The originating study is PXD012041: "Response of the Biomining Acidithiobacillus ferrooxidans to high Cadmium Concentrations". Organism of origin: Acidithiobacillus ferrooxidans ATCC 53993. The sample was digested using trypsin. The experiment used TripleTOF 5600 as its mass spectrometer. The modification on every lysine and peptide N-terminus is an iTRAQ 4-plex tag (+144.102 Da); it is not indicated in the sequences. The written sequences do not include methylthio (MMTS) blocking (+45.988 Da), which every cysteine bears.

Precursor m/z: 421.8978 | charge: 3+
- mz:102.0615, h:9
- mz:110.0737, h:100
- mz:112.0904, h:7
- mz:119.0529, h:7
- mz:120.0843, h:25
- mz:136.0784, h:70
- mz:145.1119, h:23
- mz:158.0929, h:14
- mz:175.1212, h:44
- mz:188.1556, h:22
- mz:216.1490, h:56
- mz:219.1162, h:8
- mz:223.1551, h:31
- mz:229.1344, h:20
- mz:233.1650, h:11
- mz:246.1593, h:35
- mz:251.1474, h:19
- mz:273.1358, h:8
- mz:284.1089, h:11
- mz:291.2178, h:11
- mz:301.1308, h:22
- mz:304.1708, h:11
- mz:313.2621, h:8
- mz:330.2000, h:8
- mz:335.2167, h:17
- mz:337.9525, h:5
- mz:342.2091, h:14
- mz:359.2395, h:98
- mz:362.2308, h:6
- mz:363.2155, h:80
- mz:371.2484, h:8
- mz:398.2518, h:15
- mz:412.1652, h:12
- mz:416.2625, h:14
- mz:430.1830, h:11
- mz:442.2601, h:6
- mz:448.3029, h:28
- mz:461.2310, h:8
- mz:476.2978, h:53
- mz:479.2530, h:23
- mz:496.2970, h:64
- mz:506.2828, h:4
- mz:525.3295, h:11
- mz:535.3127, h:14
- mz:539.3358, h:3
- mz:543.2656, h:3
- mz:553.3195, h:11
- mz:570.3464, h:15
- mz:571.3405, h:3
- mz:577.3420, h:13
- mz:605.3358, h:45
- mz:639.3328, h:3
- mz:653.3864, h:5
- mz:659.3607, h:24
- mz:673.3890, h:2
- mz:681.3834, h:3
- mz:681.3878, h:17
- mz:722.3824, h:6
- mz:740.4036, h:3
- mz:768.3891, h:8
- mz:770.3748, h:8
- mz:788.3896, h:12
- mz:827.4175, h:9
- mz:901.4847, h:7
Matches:
* AFLEYHLAR, probability 99%
Formula: C57[13C]3H90N15[15N]O14; Explained intensity: 67%; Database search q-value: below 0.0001; Stretches of unproven order: none
Assigned peaks: 110.0737: imm. H, 136.0784: imm. Y, 158.0929: y1-NH3, 175.1212: y1, 216.1490: b1, 223.1551: internal-HL-CO, 246.1593: y2, 251.1474: internal-HL, 273.1358: internal-YH-CO, 301.1308: internal-YH, 335.2167: a2, 342.2091: y3-NH3, 359.2395: y3, 363.2155: b2, 448.3029: a3, 476.2978: b3, 496.2970: y4, 577.3420: a4, 605.3358: b4, 659.3607: y5, 788.3896: y6, 901.4847: y7